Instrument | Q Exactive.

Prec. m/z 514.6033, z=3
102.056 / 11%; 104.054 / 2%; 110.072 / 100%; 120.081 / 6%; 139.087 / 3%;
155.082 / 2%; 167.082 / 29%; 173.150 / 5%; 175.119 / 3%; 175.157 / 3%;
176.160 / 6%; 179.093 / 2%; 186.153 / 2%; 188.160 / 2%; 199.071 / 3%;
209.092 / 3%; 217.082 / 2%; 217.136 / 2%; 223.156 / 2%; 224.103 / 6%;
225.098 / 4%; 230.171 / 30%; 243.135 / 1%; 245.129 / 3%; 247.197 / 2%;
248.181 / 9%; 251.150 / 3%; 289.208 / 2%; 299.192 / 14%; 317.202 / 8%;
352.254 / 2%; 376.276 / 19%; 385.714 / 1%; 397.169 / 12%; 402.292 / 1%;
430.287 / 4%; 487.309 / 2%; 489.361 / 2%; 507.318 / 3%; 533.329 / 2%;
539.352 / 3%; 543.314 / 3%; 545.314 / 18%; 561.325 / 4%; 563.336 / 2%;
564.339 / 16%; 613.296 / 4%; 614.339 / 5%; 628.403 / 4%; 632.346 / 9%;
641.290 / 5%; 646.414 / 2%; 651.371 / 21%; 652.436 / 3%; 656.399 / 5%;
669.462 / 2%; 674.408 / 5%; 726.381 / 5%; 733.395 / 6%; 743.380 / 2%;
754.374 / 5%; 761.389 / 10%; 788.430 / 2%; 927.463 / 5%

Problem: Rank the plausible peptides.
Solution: [TMT6plex]-S[Phospho]PFLHSGMK[TMT6plex]
Match confidence: 99%

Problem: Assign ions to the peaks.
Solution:
- 110.072: imm(H)
- 230.171: whole tag
- 651.371: y4+
- 376.276: y1+
- 564.339: y3+
- 397.169: b1+
- 120.081: imm(F)
- 656.399: b4-H3PO4+
- 641.290: b3+
- 754.374: b4+
- 726.381: a4+
- 225.098: int. HS
- 613.296: a3+
- 543.314: b3-H3PO4+
- 507.318: y2+
- 251.150: int. LH
- 245.129: int. PF
- 217.136: int. PF-CO
- 223.156: int. LH-CO
- 788.430: y5+
- 104.054: imm(M)
- 385.714: y5-H2O++

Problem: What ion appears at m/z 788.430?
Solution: The signal at m/z 788.430 is annotated y5+: the last 5 residues (HSGMK), charge 1+.

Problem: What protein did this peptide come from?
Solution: AT-rich interactive domain-containing protein 1A (ARID1A, O14497), residues 1604 to 1612.

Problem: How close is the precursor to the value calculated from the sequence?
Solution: The calculated value is m/z 514.6032, and the resulting error is +0.1 ppm.